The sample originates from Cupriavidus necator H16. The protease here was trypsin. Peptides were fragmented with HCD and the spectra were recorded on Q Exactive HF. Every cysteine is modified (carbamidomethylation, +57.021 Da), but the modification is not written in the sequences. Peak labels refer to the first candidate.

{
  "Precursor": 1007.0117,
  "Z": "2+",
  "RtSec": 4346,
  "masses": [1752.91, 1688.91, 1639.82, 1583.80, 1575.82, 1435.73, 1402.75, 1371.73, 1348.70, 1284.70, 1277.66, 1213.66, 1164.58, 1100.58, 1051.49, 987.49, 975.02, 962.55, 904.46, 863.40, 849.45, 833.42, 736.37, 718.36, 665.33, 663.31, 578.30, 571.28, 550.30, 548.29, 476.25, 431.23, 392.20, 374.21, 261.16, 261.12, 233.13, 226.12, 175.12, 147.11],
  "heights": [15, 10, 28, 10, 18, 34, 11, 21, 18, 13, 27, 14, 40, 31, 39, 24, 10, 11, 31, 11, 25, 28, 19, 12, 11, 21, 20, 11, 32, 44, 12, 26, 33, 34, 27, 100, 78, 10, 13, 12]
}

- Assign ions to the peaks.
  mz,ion
147.11,y1
233.13,a2
261.12,b2
261.16,y2
374.21,b3
392.20,y3
431.23,b4
548.29,y5
550.30,a5
578.30,b5
663.31,y6
665.33,b6
736.37,b7
833.42,y8
849.45,b8
904.46,y9
975.02,parent-CH4SO++
987.49,y10-CH4SO
1051.49,y10
1100.58,y11-CH4SO
1164.58,y11
1213.66,y12-CH4SO
1277.66,y12
1284.70,y13-CH4SO
1348.70,y13
1371.73,y14-CH4SO
1435.73,y14
1575.82,y16-CH4SO
1639.82,y16
1688.91,y17-CH4SO
1752.91,y17

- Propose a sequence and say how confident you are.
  {"PYLGFSALLM[+15.9949]AGLDGVMNK": "confident"}

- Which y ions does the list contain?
  y1, y2, y3, y5, y6, y8, y9, y10, y11, y12, y13, y14, y16 and y17.

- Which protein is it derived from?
  Glutamine synthetase (glnA1, Q0K990), residues 370 to 388.

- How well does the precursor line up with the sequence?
  Calculation gives m/z 1007.0128, hence an error of -1.1 ppm.